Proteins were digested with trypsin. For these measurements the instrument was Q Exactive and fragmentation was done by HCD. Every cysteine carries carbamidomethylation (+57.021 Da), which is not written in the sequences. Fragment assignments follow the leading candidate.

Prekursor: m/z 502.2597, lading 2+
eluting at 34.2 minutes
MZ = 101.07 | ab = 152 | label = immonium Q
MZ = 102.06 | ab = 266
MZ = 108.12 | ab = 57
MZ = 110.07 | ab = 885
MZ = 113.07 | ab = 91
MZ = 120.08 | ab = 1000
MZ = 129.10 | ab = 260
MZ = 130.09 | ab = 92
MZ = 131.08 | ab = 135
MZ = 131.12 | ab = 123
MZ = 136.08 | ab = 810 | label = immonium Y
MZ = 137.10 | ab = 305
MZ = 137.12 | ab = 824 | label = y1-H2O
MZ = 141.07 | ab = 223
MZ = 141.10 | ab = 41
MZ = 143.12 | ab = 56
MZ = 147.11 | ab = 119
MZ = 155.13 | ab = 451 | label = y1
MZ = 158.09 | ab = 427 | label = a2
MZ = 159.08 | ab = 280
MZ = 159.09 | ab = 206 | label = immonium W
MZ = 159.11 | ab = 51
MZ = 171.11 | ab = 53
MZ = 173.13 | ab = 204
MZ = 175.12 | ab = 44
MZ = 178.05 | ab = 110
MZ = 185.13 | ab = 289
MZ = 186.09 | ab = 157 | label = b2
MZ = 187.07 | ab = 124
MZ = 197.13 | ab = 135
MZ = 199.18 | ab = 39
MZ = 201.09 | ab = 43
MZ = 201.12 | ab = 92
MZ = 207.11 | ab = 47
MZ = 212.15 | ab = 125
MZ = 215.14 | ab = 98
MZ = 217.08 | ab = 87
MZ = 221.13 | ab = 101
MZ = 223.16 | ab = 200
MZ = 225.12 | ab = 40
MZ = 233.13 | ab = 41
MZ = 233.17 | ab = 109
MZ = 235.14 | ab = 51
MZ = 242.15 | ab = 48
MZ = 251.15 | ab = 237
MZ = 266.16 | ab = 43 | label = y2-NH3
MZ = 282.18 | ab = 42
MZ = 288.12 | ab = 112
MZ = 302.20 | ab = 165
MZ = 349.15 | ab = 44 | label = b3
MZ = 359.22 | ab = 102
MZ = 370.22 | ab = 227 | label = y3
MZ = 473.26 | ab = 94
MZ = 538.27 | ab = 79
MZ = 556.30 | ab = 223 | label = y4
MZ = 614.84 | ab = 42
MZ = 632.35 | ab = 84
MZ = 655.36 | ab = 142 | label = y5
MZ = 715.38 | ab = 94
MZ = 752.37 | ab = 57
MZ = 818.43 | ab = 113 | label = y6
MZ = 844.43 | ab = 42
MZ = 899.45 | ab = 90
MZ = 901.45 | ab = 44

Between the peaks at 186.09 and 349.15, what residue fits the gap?
Spacing 163.06 -> tyrosine (Y), residue mass 163.06.

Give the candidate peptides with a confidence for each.
NAYVWSQK[+8.0142] 99%

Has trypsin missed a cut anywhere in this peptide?
None were missed.

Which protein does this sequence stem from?
Actin-related protein 2/3 complex subunit 1A (ARPC1A, Q92747, Homo sapiens), residues 75 to 82.

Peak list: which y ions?
y1, y3, y4, y5 and y6.

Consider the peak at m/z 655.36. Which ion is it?
What appears at m/z 655.36 is y5, namely the last 5 residues (VWSQK), charge 1+.